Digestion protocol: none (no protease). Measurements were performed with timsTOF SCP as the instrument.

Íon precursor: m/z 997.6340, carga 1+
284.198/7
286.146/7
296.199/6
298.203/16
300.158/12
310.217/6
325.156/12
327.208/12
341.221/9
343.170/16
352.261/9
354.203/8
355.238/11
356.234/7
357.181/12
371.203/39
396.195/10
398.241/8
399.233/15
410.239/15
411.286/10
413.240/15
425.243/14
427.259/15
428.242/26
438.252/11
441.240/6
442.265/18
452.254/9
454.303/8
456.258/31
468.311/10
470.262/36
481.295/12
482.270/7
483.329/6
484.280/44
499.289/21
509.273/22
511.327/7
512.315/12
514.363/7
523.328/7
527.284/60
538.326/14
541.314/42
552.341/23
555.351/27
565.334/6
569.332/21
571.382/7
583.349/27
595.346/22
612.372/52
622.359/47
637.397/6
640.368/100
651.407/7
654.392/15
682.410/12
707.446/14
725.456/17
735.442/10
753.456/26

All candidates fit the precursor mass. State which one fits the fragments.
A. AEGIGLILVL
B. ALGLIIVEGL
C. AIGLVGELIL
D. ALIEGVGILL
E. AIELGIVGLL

Option: D; peptide: ALIEGVGILL. The number of matched b and y ions is 3 for A, 2 for B, 5 for C, 7 for D and 5 for E.

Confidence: 99%
Annotated peaks: 514.363: y5 | 571.382: y6 | 427.259: b4 | 484.280: b5 | 583.349: b6 | 640.368: b7 | 753.456: b8 | 682.410: y7-18 | 565.334: b6-18 | 622.359: b7-18 | 735.442: b8-18 | 555.351: a6 | 612.372: a7 | 725.456: a8 | 284.198: internal GIL | 286.146: internal EGV | 300.158: internal IEG | 327.208: internal GVGI | 399.233: internal IEGV | 413.240: internal LIEG